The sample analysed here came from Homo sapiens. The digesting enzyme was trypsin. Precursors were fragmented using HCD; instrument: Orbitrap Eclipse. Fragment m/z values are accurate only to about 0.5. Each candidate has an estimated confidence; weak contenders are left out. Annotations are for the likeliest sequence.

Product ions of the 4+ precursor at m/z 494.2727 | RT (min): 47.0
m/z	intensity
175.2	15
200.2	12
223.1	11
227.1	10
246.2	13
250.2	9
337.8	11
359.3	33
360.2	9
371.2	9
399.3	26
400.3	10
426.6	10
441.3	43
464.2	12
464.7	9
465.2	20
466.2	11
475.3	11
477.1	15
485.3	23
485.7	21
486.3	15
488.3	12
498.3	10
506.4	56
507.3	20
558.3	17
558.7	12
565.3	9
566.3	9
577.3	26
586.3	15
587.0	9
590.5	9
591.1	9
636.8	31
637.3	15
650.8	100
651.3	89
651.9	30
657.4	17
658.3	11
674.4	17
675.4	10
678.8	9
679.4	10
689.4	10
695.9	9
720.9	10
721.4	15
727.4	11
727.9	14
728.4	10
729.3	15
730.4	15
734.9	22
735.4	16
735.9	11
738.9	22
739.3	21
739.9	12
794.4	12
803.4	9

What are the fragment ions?
y1 175.2
b3 2+ 200.2
y2 246.2
y3 359.3
y3 iso1 360.2
b3 399.3
b3 iso1 400.3
b4 498.3
y4 506.4
y4 iso1 507.3
y5 577.3
b10 2+ 586.3
b11 2+ 650.8
y6-NH3 657.4
y6 674.4
y6 iso1 675.4
b13 2+ 734.9
y13 2+ 738.9
y7 803.4

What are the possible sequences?
RNQVSYVRPAEPAFLAR (prob. 0.99)

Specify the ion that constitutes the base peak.
It is b11 2+ at m/z 650.8: the first 11 residues (RNQVSYVRPAE), charge 2+.

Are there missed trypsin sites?
Missed cleavages: 1; C-terminal to R1.

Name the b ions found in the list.
b3, b4, b10, b11 and b13.